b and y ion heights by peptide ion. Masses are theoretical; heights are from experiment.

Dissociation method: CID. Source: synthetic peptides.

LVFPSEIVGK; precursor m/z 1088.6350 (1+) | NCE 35
(303.203 1) = y3
(360.228 1) = b3
(416.287 12) = y4
(457.281 1) = b4
(544.313 2) = b5
(545.329 3) = y5
(632.361 4) = y6
(673.356 32) = b6
(729.414 100) = y7
(786.440 46) = b7
(876.483 78) = y8
(885.508 31) = b8
(942.529 10) = b9
(975.551 3) = y9

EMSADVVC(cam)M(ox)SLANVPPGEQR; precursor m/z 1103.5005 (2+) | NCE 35
(432.220 1) = y3
(489.242 2) = y4
(534.186 1) = b5
(584.309 1) = y11²⁺
(586.294 3) = y5
(633.255 3) = b6
(683.347 100) = y6
(732.323 1) = b7
(737.842 1) = y13²⁺
(782.416 4) = y7
(787.377 3) = y14²⁺
(894.424 2) = y16²⁺
(896.458 7) = y8
(929.943 4) = y17²⁺
(967.496 4) = y9
(973.459 2) = y18²⁺
(1039.389 25) = b9
(1126.421 1) = b10
(1167.612 4) = y11
(1239.505 1) = b11
(1310.542 2) = b12
(1314.647 1) = y12
(1424.585 2) = b13
(1474.678 2) = y13
(1523.654 45) = b14
(1573.746 6) = y14
(1620.707 1) = b15
(1717.759 1) = b16
(1787.841 1) = y16

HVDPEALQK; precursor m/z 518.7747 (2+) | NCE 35
(147.113 1) = y1
(225.111 1) = b4²⁺
(230.150 1) = y4²⁺
(237.135 41) = b2
(275.171 4) = y2
(325.151 1) = b6²⁺
(343.198 1) = y6²⁺
(352.162 34) = b3
(381.693 2) = b7²⁺
(388.255 4) = y3
(400.711 3) = y7²⁺
(445.722 1) = b8²⁺
(449.214 1) = b4
(450.245 1) = y8²⁺
(459.293 13) = y4
(578.257 12) = b5
(588.335 1) = y5
(649.294 15) = b6
(685.388 77) = y6
(762.378 14) = b7
(800.415 100) = y7
(890.437 15) = b8
(899.483 21) = y8

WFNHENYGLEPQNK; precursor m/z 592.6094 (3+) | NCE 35
(195.111 1) = y3²⁺
(243.637 7) = y4²⁺
(261.156 5) = y2
(293.132 1) = b4²⁺
(308.158 2) = y5²⁺
(334.155 2) = b2
(357.653 2) = b5²⁺
(364.701 5) = y6²⁺
(389.214 1) = y3
(393.211 5) = y7²⁺
(414.675 3) = b6²⁺
(448.198 1) = b3
(474.743 8) = y8²⁺
(486.267 100) = y4
(496.206 18) = b7²⁺
(524.717 16) = b8²⁺
(581.259 45) = b9²⁺
(585.257 4) = b4
(615.310 44) = y5
(645.781 69) = b10²⁺
(664.815 2) = y11²⁺
(694.307 1) = b11²⁺
(714.299 5) = b5
(721.837 14) = y12²⁺
(728.394 22) = y6
(758.336 6) = b12²⁺
(785.415 26) = y7
(795.371 7) = y13²⁺
(828.342 7) = b6
(948.479 3) = y8
(991.406 7) = b7
(1048.427 8) = b8
(1062.521 1) = y9
(1161.511 4) = b9
(1290.554 2) = b10